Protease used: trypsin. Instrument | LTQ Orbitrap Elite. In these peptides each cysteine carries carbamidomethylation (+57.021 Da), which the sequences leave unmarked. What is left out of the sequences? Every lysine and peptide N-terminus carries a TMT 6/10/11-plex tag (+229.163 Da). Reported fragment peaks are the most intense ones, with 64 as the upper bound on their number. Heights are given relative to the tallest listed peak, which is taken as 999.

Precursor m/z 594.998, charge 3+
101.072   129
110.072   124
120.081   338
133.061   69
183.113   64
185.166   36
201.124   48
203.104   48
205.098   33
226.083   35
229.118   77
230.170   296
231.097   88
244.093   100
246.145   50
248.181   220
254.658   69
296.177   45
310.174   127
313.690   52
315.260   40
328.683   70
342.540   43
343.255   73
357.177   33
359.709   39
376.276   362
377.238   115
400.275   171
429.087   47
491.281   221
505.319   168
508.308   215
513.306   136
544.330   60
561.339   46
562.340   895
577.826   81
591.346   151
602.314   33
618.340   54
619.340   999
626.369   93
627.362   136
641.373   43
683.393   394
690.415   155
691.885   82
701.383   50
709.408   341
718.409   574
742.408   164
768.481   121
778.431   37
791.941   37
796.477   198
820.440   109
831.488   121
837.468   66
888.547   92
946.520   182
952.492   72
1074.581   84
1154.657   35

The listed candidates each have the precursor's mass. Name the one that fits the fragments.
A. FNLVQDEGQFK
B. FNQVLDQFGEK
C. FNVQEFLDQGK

Which one? B, FNQVLDQFGEK. How many b and y ions does each candidate match? 7 for A, 13 for B and 4 for C.

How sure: confident, 99%
Annotated peaks: {"619.340": "b(3)", "562.340": "y(3)", "718.409": "b(4)", "376.276": "y(1)", "709.408": "y(4)", "120.081": "imm. F", "230.170": "tag ion", "491.281": "b(2)", "946.520": "b(6)", "505.319": "y(2)", "690.415": "a(4)", "591.346": "a(3)", "101.072": "imm. Q", "831.488": "b(5)", "377.238": "b(1)", "820.440": "y(5)-NH3", "244.093": "internal DQ", "1074.581": "b(7)", "229.118": "internal LD", "952.492": "y(6)", "837.468": "y(5)", "544.330": "y(3)-H2O", "701.383": "b(4)-NH3", "201.124": "internal LD-CO", "357.177": "internal LDQ", "205.098": "internal FG", "602.314": "b(3)-NH3"}